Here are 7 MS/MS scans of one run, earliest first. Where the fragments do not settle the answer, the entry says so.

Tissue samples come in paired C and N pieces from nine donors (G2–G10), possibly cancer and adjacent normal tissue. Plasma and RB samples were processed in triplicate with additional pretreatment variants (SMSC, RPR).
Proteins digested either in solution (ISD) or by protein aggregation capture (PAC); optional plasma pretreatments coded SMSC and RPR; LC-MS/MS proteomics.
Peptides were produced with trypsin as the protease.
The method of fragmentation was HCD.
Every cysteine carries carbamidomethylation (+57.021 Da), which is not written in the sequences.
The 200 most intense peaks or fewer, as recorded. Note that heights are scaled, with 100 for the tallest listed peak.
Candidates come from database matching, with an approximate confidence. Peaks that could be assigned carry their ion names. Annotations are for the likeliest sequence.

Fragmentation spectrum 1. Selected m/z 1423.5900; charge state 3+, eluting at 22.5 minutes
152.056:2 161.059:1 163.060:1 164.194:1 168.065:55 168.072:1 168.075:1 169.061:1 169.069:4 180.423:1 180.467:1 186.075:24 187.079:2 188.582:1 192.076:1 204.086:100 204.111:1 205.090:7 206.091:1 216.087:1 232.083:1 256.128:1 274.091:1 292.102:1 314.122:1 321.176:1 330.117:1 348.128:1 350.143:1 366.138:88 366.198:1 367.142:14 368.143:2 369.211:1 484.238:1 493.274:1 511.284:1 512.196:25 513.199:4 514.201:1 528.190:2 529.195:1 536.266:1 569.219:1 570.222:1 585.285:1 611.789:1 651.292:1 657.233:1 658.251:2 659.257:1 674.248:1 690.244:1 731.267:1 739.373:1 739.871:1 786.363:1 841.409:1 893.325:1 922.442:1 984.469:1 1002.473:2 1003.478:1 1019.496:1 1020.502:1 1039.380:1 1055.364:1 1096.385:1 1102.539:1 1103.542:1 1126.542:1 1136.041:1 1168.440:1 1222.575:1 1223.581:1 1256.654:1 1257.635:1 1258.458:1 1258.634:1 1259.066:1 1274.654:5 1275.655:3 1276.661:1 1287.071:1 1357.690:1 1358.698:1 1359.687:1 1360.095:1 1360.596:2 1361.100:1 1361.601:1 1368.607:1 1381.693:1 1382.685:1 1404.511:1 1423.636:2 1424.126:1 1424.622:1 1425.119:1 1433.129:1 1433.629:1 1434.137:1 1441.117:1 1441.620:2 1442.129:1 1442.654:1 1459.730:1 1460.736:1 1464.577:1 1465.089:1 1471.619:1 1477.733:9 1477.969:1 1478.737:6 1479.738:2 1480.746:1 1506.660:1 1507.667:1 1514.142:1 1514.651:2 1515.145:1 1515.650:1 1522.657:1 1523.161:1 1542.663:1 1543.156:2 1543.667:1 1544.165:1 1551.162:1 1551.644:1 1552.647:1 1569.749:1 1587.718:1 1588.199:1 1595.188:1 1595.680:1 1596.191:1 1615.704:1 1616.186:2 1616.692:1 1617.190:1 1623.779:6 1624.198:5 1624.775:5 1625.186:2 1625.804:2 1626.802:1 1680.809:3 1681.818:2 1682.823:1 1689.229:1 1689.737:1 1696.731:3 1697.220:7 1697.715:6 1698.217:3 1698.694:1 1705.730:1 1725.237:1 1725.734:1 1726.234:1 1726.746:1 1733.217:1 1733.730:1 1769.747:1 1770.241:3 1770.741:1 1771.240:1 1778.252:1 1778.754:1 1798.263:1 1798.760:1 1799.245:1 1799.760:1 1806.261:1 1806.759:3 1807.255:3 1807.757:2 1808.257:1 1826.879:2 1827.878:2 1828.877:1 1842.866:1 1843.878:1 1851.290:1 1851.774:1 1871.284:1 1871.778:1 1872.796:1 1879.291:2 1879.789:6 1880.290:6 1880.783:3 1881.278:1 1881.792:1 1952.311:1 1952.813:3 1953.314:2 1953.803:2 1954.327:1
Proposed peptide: no peptide assigned

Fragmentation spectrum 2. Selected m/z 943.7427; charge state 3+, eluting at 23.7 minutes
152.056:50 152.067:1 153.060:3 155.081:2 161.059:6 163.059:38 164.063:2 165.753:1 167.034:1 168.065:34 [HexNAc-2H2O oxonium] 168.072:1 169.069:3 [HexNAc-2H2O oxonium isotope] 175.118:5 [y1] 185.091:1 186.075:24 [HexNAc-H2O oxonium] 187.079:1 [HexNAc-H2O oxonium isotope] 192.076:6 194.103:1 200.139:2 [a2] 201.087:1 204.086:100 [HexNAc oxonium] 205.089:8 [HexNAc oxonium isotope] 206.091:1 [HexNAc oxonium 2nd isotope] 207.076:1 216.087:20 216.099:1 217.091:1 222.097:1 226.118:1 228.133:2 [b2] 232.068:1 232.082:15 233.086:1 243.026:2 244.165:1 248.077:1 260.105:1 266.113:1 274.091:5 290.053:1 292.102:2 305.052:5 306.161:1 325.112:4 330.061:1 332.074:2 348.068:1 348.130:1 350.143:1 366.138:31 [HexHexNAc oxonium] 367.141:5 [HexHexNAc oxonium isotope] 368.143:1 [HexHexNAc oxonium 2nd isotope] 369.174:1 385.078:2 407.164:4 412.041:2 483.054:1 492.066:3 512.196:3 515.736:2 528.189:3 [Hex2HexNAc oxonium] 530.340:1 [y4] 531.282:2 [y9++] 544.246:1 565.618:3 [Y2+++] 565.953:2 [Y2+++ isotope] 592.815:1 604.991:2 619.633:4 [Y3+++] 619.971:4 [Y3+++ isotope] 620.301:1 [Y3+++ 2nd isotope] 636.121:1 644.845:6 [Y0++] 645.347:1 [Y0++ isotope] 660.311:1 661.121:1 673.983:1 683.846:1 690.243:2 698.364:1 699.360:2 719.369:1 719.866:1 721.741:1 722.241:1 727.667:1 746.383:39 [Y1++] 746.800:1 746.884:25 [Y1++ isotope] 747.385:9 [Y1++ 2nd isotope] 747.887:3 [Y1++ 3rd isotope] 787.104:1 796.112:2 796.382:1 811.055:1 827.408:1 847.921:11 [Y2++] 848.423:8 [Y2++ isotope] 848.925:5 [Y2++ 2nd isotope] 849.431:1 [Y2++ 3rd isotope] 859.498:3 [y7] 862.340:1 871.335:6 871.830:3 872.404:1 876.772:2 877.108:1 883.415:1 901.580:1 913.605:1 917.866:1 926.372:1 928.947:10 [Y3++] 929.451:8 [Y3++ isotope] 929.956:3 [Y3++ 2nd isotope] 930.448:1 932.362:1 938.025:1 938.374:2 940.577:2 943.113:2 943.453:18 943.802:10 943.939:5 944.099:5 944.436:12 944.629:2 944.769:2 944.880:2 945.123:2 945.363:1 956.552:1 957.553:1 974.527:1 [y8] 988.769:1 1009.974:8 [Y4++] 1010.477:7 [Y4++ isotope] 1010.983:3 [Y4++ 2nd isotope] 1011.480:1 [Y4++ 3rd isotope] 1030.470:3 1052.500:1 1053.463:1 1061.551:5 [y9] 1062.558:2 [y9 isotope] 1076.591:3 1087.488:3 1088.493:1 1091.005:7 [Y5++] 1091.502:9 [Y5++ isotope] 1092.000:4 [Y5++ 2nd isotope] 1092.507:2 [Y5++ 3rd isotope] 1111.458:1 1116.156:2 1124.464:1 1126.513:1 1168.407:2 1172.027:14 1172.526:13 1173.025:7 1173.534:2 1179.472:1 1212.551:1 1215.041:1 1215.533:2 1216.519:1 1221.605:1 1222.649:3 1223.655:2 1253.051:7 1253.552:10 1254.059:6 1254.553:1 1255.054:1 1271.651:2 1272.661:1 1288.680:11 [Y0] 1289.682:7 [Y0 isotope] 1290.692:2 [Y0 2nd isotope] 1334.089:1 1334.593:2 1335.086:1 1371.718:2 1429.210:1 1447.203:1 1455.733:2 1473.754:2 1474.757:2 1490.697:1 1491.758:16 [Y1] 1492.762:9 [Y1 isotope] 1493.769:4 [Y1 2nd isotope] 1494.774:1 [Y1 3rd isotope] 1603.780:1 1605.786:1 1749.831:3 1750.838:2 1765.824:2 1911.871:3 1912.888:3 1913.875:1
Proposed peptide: NISDISENLKR, glycosylated (about 1541 Da of glycan, composition uncertain) - fairly high

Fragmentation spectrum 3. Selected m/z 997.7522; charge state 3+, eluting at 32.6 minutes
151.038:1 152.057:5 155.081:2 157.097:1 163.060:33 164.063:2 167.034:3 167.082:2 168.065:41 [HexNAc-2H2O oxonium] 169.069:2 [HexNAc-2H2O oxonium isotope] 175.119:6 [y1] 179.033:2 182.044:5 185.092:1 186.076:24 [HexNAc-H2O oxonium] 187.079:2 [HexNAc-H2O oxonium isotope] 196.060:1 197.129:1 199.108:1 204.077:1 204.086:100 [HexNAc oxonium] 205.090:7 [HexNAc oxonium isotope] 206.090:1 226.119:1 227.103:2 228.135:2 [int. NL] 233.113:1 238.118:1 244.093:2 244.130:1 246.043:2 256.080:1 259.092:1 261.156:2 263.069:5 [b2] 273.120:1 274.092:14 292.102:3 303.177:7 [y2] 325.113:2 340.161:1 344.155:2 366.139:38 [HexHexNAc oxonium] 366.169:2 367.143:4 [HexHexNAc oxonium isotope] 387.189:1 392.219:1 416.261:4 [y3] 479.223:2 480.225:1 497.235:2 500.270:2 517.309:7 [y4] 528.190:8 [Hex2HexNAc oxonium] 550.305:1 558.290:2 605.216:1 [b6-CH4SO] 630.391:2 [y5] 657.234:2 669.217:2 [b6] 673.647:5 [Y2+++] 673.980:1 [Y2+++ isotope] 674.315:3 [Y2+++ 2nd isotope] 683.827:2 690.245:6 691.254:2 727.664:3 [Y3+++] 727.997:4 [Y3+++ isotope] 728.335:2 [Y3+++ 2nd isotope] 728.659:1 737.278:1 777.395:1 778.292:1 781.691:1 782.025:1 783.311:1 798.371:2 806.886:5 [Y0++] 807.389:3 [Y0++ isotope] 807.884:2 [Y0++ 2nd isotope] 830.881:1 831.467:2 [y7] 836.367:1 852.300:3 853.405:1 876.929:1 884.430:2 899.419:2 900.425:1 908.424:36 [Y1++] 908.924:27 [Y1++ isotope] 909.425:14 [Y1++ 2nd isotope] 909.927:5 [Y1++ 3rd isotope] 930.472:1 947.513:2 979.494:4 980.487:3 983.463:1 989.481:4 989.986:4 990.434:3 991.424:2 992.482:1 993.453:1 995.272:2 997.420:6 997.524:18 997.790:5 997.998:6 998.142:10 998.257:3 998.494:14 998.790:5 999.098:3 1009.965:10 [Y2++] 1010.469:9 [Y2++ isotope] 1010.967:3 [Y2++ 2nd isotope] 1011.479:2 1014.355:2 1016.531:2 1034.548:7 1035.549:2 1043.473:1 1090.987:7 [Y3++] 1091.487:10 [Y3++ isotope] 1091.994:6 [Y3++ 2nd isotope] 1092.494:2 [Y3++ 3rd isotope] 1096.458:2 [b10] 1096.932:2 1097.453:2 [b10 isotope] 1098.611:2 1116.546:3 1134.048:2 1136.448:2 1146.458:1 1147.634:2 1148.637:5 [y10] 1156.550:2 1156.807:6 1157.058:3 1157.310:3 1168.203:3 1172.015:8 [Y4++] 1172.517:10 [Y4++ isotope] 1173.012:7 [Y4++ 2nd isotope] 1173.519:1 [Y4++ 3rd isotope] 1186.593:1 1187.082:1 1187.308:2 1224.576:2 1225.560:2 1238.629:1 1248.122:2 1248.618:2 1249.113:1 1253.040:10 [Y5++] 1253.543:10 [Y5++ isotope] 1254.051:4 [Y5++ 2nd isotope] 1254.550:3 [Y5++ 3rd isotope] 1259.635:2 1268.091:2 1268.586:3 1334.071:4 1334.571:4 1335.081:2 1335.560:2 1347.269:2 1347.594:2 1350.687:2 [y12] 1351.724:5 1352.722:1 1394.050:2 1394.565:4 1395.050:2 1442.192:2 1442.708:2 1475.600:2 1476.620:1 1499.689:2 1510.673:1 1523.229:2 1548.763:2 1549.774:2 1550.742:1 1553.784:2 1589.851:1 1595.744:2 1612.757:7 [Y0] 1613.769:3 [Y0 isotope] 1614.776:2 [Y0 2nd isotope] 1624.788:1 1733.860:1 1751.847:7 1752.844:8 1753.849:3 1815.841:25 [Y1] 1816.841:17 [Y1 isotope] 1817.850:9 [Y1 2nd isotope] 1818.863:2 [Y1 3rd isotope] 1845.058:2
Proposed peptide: DM[Oxidation]SDGFISNLTIQR plus an N-glycan near 1378 Da; its composition is open - fairly high

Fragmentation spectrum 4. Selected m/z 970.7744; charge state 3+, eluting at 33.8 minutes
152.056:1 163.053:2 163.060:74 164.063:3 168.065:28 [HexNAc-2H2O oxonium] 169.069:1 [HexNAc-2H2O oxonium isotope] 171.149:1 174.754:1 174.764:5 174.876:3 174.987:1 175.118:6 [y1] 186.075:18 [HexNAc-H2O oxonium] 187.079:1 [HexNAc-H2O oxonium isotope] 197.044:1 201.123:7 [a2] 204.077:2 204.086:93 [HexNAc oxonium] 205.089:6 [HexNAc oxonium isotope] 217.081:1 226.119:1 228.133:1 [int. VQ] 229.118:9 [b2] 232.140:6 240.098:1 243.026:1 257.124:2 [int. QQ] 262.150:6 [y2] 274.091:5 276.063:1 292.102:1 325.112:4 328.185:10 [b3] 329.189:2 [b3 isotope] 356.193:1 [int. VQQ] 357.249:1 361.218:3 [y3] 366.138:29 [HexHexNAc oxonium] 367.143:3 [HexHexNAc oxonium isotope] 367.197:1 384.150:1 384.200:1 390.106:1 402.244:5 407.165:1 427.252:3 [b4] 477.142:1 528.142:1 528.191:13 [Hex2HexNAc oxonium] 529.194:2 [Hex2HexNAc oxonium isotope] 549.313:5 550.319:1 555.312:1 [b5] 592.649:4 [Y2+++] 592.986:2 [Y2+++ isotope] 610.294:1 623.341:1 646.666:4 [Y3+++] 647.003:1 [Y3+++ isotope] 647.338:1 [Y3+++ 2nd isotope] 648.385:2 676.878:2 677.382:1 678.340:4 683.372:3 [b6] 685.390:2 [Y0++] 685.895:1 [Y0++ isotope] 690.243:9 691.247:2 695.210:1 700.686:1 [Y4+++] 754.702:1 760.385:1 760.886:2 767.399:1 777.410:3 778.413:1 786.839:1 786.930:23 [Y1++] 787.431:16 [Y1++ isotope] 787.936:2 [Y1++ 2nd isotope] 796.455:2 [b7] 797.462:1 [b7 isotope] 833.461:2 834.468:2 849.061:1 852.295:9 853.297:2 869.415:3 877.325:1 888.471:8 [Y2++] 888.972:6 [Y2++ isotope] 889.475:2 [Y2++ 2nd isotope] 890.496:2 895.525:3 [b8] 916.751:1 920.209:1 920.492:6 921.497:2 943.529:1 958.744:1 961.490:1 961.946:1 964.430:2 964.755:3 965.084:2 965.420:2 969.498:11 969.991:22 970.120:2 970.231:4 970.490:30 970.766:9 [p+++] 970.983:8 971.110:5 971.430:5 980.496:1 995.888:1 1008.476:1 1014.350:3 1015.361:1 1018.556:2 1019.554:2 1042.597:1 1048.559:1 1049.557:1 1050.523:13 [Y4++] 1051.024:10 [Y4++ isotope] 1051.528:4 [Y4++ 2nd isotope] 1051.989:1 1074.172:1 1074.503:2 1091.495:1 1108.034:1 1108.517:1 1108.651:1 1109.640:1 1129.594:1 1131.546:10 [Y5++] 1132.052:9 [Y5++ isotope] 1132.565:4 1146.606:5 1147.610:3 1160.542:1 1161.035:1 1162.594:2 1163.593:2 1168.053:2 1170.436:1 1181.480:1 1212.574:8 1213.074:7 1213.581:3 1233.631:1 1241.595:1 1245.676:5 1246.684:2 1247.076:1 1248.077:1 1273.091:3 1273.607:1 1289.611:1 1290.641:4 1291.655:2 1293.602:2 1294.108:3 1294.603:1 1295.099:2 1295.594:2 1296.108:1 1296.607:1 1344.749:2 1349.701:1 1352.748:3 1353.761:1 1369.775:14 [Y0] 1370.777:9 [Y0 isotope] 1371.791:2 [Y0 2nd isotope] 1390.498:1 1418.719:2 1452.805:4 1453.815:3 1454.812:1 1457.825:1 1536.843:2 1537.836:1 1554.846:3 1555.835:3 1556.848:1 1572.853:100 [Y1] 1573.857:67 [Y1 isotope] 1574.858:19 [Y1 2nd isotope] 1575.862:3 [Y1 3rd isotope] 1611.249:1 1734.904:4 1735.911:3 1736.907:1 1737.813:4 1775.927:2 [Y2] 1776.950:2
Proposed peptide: DLVVQQLVNVSR with an N-glycan of about 1541 Da, composition not settled - fairly high

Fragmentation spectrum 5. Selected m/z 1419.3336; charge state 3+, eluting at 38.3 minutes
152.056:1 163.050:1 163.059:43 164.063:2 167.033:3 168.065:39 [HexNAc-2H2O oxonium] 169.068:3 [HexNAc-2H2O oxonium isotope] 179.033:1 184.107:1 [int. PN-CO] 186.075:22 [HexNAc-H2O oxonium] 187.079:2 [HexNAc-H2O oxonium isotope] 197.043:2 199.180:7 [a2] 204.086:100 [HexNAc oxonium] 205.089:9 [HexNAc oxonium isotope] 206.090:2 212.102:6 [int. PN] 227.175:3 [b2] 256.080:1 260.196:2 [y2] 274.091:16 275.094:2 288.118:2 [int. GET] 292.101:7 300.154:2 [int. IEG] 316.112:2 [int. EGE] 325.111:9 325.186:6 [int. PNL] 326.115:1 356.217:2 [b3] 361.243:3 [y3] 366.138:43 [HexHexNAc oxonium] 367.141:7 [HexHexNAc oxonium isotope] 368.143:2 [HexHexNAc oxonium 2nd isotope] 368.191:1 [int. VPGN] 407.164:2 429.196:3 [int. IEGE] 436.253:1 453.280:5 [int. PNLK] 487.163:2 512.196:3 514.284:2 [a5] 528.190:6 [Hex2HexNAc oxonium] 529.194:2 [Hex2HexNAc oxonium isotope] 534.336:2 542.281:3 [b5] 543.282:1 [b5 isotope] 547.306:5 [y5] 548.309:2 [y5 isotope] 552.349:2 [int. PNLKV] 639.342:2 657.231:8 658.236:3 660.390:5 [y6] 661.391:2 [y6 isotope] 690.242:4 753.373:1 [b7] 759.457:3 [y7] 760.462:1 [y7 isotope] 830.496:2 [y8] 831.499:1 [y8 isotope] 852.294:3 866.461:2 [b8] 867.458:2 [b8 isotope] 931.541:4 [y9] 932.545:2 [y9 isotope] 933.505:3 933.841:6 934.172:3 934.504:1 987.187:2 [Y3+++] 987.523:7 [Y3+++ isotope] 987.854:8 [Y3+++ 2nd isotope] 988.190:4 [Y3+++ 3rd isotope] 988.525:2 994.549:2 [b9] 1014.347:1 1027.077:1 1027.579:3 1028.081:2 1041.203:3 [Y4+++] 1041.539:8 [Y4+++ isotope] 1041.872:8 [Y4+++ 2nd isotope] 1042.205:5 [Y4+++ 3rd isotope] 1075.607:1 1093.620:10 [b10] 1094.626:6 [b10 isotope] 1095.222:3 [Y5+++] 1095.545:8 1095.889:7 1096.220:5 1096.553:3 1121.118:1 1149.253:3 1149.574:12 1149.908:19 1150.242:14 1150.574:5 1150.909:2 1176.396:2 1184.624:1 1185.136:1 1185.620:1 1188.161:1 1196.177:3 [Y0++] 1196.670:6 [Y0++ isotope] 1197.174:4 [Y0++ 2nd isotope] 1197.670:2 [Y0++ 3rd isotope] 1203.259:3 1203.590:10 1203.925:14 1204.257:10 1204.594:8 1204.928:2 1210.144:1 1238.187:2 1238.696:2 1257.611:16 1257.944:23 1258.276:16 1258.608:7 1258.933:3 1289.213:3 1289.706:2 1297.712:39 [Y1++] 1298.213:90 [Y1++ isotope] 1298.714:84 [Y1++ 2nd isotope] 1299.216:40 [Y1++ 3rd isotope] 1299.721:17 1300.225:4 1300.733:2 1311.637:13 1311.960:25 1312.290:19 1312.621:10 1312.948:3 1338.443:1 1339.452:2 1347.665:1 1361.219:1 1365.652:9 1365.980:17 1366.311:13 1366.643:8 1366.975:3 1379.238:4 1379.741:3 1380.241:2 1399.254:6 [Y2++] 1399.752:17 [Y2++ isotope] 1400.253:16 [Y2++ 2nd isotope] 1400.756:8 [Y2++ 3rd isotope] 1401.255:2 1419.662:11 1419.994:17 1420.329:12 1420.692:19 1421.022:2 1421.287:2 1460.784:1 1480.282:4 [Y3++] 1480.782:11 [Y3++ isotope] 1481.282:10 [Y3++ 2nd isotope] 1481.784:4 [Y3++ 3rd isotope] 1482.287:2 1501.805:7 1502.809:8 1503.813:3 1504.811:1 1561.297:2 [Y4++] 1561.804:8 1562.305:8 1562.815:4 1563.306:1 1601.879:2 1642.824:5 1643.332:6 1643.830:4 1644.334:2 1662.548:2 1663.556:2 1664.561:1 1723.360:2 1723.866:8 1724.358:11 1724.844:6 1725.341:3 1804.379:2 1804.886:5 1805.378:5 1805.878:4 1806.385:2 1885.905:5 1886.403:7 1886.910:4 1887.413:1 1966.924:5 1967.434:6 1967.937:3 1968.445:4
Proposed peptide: IIEGEPNLKVPGNVTAVLGETLK with an N-glycan of about 1865 Da, composition not settled - fairly high

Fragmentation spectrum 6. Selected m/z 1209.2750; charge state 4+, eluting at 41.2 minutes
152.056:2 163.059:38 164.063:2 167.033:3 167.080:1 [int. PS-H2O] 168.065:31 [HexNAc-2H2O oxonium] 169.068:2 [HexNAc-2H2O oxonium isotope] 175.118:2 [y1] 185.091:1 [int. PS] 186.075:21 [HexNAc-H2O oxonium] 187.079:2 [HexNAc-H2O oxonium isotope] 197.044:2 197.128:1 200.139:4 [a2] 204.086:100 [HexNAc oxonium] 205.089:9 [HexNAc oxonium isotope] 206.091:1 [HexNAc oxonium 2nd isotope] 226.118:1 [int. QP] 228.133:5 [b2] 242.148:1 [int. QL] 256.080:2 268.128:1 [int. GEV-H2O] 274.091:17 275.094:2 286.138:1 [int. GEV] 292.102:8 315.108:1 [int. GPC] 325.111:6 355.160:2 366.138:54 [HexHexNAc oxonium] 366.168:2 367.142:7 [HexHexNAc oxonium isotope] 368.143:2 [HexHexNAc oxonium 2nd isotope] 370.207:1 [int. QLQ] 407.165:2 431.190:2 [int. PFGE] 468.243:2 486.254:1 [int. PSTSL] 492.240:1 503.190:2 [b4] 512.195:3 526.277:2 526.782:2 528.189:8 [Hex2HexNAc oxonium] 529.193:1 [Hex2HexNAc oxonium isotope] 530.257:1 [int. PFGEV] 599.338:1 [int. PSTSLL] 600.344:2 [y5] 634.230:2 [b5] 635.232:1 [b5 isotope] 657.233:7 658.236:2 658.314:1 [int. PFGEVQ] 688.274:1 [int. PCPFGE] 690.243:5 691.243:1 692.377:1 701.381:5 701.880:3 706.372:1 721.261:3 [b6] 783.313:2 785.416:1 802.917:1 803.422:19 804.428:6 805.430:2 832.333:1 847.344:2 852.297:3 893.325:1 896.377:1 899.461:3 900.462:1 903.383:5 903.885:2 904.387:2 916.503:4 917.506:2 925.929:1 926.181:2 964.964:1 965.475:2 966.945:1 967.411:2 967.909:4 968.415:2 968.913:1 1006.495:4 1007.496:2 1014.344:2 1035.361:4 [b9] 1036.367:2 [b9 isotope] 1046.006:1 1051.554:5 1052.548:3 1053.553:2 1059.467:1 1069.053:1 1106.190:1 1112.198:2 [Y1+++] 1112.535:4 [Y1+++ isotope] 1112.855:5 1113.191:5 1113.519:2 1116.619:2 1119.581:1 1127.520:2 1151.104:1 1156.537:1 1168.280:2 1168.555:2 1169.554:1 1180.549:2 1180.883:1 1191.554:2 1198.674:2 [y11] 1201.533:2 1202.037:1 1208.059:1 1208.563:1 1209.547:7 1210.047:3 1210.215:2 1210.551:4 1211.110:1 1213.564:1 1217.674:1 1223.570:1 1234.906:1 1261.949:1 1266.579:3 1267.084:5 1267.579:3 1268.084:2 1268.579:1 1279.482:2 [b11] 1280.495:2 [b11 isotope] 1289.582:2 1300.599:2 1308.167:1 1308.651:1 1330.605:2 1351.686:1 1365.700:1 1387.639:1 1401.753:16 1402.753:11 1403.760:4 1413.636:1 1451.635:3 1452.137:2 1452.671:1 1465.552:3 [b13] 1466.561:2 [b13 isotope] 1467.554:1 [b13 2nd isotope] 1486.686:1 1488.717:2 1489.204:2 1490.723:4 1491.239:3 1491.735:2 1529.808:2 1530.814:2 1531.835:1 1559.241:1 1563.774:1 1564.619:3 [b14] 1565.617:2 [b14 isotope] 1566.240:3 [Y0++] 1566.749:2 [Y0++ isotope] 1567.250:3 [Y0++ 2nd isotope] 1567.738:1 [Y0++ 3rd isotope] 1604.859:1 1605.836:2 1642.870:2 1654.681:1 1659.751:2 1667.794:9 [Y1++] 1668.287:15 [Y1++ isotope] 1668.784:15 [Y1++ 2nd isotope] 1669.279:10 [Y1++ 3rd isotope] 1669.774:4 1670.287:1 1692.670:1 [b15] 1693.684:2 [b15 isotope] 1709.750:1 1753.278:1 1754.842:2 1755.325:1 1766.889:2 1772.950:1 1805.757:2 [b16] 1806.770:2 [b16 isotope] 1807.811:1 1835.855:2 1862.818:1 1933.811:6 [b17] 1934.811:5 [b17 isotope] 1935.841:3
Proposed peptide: NIDCMSGPCPFGEVQLQPSTSLLPTLNR with an N-glycan of about 1703 Da, composition not settled - fairly high

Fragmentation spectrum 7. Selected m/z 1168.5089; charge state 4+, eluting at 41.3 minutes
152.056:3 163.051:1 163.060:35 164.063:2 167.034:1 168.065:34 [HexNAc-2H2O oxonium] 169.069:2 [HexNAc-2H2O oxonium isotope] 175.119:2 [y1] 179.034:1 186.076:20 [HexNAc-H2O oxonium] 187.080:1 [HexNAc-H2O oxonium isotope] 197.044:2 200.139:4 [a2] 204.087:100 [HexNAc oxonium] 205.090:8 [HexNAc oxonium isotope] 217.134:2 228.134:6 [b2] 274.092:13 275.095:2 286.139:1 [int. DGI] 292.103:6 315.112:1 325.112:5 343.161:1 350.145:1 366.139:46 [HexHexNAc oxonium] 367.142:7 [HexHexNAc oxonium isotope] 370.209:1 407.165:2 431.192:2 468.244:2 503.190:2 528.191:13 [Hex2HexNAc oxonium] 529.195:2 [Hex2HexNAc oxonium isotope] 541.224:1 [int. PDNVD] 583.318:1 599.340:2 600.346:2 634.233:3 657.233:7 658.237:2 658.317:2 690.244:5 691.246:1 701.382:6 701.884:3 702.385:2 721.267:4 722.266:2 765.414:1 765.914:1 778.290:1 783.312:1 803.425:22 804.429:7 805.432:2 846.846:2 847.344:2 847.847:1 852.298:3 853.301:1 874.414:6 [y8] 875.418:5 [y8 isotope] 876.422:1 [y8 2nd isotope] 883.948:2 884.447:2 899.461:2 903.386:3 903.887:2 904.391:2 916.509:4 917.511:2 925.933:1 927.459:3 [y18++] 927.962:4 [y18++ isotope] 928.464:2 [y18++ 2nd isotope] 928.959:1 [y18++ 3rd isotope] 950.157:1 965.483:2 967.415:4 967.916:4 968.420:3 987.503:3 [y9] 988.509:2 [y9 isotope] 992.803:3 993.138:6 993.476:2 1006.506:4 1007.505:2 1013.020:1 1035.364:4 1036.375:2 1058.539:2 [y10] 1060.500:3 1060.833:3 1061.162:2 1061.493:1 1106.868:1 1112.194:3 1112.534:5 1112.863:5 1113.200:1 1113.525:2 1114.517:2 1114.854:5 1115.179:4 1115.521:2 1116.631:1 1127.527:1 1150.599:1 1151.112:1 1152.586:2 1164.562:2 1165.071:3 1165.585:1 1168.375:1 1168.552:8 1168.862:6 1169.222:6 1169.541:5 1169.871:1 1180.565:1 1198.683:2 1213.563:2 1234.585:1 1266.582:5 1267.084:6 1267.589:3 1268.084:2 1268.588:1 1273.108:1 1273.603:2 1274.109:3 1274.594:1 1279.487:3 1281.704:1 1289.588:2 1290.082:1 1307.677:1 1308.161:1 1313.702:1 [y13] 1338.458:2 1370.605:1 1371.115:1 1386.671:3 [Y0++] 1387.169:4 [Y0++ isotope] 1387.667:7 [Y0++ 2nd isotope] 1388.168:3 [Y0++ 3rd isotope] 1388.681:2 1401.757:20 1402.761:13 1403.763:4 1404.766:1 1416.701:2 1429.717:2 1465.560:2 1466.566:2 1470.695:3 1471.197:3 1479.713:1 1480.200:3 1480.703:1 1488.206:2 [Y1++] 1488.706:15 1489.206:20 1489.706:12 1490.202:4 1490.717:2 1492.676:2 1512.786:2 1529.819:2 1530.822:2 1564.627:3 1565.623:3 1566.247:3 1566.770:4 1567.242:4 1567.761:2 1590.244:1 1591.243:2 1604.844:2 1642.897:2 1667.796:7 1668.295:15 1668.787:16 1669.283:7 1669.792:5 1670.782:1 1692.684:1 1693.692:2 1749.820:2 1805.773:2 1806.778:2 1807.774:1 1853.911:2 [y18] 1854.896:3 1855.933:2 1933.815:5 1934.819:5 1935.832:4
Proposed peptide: NISDGFDGIPDNVDAALALPAHSYSGR plus an N-glycan near 1899 Da; its composition is open - fairly high